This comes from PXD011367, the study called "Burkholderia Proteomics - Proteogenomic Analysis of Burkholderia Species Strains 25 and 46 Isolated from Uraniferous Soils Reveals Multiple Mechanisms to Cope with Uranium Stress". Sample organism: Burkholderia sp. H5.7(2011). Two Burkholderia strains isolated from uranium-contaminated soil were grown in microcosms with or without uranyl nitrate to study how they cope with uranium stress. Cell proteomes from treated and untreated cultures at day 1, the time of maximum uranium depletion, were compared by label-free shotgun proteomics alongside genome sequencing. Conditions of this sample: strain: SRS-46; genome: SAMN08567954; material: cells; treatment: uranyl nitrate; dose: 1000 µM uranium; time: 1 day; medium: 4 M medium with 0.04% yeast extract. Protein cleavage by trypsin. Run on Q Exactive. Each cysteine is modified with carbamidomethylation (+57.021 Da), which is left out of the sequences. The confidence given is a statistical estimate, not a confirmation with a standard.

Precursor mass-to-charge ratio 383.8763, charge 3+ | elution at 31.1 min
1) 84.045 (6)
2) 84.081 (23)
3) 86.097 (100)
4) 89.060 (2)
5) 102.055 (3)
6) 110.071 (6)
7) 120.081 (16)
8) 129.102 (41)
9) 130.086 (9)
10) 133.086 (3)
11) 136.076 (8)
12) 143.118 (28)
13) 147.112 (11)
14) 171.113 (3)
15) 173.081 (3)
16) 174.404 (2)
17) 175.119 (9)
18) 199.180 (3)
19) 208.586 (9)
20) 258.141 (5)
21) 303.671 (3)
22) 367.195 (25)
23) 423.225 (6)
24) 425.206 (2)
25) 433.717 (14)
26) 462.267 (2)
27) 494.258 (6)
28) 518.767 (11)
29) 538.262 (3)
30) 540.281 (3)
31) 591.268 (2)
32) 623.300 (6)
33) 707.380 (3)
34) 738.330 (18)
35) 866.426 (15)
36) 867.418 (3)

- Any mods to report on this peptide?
  No.

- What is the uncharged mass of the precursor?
  (m/z − 1.00728) × 3 = 1148.607 Da.

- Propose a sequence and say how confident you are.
  LGIKDEAFEK (high)

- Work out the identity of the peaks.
  86.097: Imm-L/I; 129.102: y1-H2O; 143.118: a2; 84.081: Imm-K-NH3; 738.330: y6; 120.081: Imm-F; 866.426: y7; 433.717: y7²⁺; 147.112: y1; 518.767: y9²⁺; 130.086: y1-NH3; 423.225: y3; 84.045: Imm-E-H2O; 623.300: y5; 494.258: y4; 258.141: y2-H2O; 171.113: b2; 102.055: Imm-E; 425.206: y7-NH3²⁺

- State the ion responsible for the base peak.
  m/z: 86.097 | Ion: Imm-L/I | Description: the immonium ion of leucine or isoleucine

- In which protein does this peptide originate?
  Lon protease (lon, A0AA88Z565, Burkholderia cepacia), residues 654 to 663 (not unique: other genes encoding it, 1).

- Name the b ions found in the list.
  b2.

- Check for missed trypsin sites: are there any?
  The enzyme failed to cut after K4, giving a count of 1.